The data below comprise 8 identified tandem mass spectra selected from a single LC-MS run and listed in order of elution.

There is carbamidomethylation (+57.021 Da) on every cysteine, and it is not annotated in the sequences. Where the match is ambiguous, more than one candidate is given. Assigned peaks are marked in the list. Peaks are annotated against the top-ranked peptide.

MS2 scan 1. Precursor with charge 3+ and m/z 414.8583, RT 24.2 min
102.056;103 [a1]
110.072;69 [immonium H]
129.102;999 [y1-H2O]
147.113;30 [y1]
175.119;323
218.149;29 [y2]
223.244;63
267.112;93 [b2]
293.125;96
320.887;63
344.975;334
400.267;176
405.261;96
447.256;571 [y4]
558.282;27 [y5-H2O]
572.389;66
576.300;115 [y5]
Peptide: EHSPDTETQAK (confident)
Theoretical neutral mass: 1241.5524 Da; Explained intensity: 63%; Species: Pseudomonas putida; Neutral mass: 1241.553 Da; Residues the ladder does not order: E1-H2, S3-T6, T8-Q9

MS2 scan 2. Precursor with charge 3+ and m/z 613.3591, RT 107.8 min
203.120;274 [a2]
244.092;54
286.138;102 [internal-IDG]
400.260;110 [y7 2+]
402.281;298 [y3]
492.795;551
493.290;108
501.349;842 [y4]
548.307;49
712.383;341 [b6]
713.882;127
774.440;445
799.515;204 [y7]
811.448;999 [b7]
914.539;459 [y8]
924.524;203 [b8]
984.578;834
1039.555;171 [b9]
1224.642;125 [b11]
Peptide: MVERPVVIDGQIVVRK (probable)
Theoretical neutral mass: 1837.0608 Da; Explained intensity: 66%; Neutral mass: 1837.055 Da; Residues the ladder does not order: M1-V6, G10-Q11, V14-K16

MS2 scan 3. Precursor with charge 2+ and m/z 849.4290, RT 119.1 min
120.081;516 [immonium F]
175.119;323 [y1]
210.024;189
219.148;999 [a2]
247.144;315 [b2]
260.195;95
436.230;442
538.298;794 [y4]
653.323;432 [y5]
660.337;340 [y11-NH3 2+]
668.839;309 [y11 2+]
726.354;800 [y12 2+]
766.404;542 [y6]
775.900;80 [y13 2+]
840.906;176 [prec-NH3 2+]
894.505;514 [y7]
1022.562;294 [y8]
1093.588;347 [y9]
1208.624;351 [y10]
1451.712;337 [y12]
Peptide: FVDQDAQKLDYLSR (probable); or FVDQDAQKLDYISR (unlikely)
Mass alone cannot separate the I and L versions.
Theoretical neutral mass: 1696.8420 Da; Explained intensity: 91%; Species: Pseudomonas putida; Neutral mass: 1696.843 Da; Residues the ladder does not order: Y11-S13

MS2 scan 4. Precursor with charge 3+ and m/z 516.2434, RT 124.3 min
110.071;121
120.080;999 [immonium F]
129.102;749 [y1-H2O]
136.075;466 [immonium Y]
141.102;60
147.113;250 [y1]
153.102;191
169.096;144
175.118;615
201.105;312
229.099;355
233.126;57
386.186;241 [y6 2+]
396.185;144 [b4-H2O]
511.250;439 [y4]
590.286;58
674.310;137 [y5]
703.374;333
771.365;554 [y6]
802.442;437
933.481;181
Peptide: QAVDFTNPYYSNK (probable)
Theoretical neutral mass: 1545.7100 Da; Explained intensity: 58%; Species: Pseudomonas putida; Neutral mass: 1545.708 Da; Residues the ladder does not order: Q1-N7, Y10-N12

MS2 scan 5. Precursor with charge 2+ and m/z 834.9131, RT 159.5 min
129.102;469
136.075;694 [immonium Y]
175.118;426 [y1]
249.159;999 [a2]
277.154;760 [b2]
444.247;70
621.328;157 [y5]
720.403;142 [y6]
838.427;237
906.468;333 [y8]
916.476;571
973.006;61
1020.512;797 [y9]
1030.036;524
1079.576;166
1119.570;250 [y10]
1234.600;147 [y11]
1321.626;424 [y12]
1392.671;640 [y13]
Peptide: IYASDVNGEVFALDR (confident)
Theoretical neutral mass: 1667.8155 Da; Explained intensity: 73%; Species: Pseudomonas putida; Neutral mass: 1667.812 Da; Residues the ladder does not order: I1-Y2, G8-E9, F11-D14

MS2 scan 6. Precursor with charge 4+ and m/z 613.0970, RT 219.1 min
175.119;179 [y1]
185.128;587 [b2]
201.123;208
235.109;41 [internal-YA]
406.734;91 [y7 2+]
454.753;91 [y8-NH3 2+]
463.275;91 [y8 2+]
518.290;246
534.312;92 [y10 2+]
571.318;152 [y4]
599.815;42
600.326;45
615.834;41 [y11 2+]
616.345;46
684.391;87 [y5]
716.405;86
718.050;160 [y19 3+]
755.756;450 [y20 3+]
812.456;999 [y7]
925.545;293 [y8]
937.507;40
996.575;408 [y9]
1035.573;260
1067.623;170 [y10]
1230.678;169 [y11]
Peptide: AILASRPQPWVYAALGALMHKR (probable)
Theoretical neutral mass: 2448.3576 Da; Explained intensity: 81%; Species: Pseudomonas putida; Neutral mass: 2448.359 Da; Residues the ladder does not order: A1-I2, A4-V11, G16-A17, M19-K21

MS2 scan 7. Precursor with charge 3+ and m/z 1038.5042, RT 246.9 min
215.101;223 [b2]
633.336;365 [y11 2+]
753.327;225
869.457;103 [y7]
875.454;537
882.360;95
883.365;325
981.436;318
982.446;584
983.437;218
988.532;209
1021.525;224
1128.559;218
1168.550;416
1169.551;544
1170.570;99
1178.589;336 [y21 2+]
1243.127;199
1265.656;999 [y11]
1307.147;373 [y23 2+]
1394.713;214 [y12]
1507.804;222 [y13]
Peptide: VDASQEQTDVESFAVLEPLADGFRNFTK (probable)
Theoretical neutral mass: 3112.4989 Da; Explained intensity: 40%; Species: Pseudomonas putida; Neutral mass: 3112.491 Da; Residues the ladder does not order: V1-D2, A3-Q5, E6-Q7, T8-V15, P18-D21, G22-K28

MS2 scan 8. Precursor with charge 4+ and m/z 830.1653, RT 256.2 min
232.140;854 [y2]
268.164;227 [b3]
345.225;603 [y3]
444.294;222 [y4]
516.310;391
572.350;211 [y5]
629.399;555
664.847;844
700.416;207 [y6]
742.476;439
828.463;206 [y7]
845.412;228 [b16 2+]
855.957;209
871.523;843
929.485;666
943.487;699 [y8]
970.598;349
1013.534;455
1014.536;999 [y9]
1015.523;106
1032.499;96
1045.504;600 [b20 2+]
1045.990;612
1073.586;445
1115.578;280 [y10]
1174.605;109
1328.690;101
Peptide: VPAVTGLYAEFAHFADVDGELTADQQQVLGR (probable)
Theoretical neutral mass: 3316.6364 Da; Explained intensity: 46%; Species: Pseudomonas putida; Neutral mass: 3316.632 Da; Residues the ladder does not order: V1-A3, V4-D16, V17-E20, G30-R31

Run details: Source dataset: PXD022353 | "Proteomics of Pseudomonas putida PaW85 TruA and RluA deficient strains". Species of origin: Pseudomonas putida KT2440. The sample: strain: PaW85 (KT2440 isogenic); material: whole cells; genotype: rluA deletion; medium: M9 glucose + casamino acids; time: mid-log phase. The protease here was trypsin. The peptides were measured on LTQ Orbitrap XL.